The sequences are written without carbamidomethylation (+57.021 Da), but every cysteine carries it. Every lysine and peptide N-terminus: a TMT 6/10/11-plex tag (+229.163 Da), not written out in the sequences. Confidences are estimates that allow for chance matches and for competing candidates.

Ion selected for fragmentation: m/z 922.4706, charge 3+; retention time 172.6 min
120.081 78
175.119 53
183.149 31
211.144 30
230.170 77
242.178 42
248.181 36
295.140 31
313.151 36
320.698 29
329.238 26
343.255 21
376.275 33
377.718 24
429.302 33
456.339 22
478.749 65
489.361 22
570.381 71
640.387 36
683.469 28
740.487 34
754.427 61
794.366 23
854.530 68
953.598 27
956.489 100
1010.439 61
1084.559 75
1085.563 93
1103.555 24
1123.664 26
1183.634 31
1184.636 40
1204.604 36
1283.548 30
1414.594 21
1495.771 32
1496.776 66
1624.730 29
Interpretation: ILNIGNVSTPLMCLSESTNSTER (prob. 0.99)
Formula: C112[13C]4H198N31[15N]O41S2 | Calculated mass: 2764.3938 Da | Precursor error: -1.4 ppm | Cleavages seen: 13 of 22 | Protein: Leucine-rich repeat serine/threonine-protein kinase 2 (LRRK2, Q5S007) | Species: Homo sapiens | Observed mass: 2764.390 Da | Residues the ladder does not order: S8-T9, P10-L11, C13-L14, S15-E16, S17-E22
Fragment ions:
| m/z | ion |
|---|---|
| 175.119 | y1 |
| 794.366 | y7 |
| 1010.439 | y9 |
| 1283.548 | y11 |
| 1414.594 | y12 |
| 1624.730 | y14 |
| 343.255 | b1 |
| 456.339 | b2 |
| 570.381 | b3 |
| 683.469 | b4 |
| 740.487 | b5 |
| 854.530 | b6 |
| 953.598 | b7 |
| 1123.664 | b9-H2O |
| 230.170 | whole tag |

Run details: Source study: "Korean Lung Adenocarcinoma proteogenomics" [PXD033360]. Taxonomy: Homo sapiens. Sample conditions: material: lung tissue; clinical group: never-smoker lung adenocarcinoma without EGFR or ALK alteration; extract: tryptic peptides, high-pH reversed-phase fraction, global proteome; fraction: 19. Peptides were produced with trypsin as the protease. MS2 spectra: HCD, acquired on Q Exactive.